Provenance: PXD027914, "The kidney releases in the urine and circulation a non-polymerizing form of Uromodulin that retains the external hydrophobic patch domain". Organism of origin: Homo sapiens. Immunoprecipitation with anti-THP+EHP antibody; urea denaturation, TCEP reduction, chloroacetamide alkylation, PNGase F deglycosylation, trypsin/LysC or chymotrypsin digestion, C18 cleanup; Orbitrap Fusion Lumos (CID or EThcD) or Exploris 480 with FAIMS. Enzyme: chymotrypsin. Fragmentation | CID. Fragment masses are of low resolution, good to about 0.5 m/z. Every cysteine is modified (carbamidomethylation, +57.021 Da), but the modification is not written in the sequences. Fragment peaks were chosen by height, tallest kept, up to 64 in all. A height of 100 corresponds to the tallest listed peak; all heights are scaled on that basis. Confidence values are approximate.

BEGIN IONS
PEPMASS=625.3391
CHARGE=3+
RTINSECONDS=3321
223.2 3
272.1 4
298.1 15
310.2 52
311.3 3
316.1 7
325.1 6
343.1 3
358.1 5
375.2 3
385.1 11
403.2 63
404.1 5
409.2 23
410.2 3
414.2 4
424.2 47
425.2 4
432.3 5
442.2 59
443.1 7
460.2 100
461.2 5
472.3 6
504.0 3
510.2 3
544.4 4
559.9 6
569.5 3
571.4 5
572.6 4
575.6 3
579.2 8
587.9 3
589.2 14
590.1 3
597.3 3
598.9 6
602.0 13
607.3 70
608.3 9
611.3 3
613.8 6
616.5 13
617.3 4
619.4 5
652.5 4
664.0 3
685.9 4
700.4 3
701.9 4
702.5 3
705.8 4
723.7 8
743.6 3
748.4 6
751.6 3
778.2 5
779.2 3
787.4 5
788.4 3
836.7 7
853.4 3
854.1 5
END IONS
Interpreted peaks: 272.1 -> y2, 472.3 -> y4, 571.4 -> y5, 700.4 -> y6, 787.4 -> y7, 602.0 -> y16+++, 409.2 -> y11-H2O+++ or y11-NH3+++, 579.2 -> b11-H2O++ or b11-NH3++, 788.4 -> y7 isotope
Assignment: APGYDKVKDISEVVTPR
Confidence: secure
Calculated mass: 1872.9945 Da
Explained intensity: 10%
Backbone bonds with an ion: 6 of 16
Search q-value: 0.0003
Taxon: Homo sapiens
Specificity: one end was not made by the enzyme
Order not fixed by the main ion series: P2-I10, V14-T15, P16-R17